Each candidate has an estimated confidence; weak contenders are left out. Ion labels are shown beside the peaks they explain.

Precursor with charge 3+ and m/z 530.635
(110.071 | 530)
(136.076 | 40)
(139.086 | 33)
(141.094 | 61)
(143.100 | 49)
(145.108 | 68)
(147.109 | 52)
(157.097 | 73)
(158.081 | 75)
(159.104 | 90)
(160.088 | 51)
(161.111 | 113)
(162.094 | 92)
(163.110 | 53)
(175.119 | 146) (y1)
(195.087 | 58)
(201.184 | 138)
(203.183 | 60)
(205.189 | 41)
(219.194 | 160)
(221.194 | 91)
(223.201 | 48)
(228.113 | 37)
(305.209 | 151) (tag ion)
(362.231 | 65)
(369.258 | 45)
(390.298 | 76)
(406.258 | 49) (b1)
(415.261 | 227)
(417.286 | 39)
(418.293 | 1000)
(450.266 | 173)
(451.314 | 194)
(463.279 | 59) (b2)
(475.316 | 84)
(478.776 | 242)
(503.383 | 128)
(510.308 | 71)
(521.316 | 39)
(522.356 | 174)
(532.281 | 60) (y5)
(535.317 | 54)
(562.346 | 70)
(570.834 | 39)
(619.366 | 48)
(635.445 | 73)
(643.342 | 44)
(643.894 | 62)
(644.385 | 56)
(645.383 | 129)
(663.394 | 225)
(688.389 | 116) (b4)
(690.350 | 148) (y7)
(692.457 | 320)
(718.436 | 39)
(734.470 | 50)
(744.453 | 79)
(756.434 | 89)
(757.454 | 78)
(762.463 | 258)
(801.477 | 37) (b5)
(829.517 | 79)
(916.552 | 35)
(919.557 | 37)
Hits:
  (itraq8)-TGPQLVSAAAQSR 0.90
Mods: an iTRAQ 8-plex tag on the N-terminus; Share of listed intensity explained: 11%; Bond coverage: 7 of 12; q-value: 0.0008; Source protein: CWF21 domain-containing protein (PTTT1_LOCUS28223, A0A8J9SP20); Taxon: Phaeodactylum tricornutum; Measured neutral mass: 1588.883 Da; Order taken from the database: P3-Q4, S7-A8, A9-S12

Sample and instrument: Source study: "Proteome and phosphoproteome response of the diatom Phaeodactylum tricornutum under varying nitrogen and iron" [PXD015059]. Sample source (organism): Phaeodactylum tricornutum. Sample details: material: cells. Enzyme used for proteolysis: trypsin. The instrument was LTQ Orbitrap Velos.